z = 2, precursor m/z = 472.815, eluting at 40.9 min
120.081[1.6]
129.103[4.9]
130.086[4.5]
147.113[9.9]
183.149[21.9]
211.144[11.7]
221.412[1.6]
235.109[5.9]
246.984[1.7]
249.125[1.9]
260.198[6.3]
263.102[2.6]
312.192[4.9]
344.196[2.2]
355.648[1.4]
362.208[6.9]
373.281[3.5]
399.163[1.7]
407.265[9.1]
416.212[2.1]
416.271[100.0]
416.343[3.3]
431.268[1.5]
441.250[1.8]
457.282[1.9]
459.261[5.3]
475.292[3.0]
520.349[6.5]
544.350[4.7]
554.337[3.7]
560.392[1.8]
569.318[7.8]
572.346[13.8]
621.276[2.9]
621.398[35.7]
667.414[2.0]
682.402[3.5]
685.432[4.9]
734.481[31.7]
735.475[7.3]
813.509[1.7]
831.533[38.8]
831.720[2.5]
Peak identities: 147.113 (y1 +K), 260.198 (y2 +L), 373.281 (y3 +L), 520.349 (y4 +F), 621.398 (y5 +T), 734.481 (y6 +L), 831.533 (y7 +P), 416.271 (y7^2+), 211.144 (b2 +IP), 572.346 (b5 +LTF), 685.432 (b6 +L), 129.103 (y1-H2O), 130.086 (y1-NH3), 407.265 (b4-H2O), 554.337 (b5-H2O), 667.414 (b6-H2O), 183.149 (a2), 544.350 (a5), 249.125 (internal-TF), 312.192 (internal-PLT), 344.196 (internal-LTF-H2O), 362.208 (internal-LTF), 459.261 (internal-PLTF), 475.292 (internal-LTFL), 120.081 (Imm-F)
Assignment: IPLTFLLK
Chance of being right: 0.99
Mods: none; Elemental formula: C48H81N9O10; Theoretical neutral mass: 943.6106 Da; Explained intensity: 86%; Bonds covered: 7 of 7; Protein: Esterase (Celly_2423, F0RHH4); Residues: 311-318; Observed mass: 943.615 Da

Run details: Species in the dataset: Cellulophaga lytica and Pseudosulfitobacter pseudonitzschiae. The sample: material: cells from agar colonies; medium: RMAR agar (1.2% agar). The peptides come from proteins digested with trypsin. Mass spectrometer: Orbitrap Exploris 480. Fragmentation method: HCD.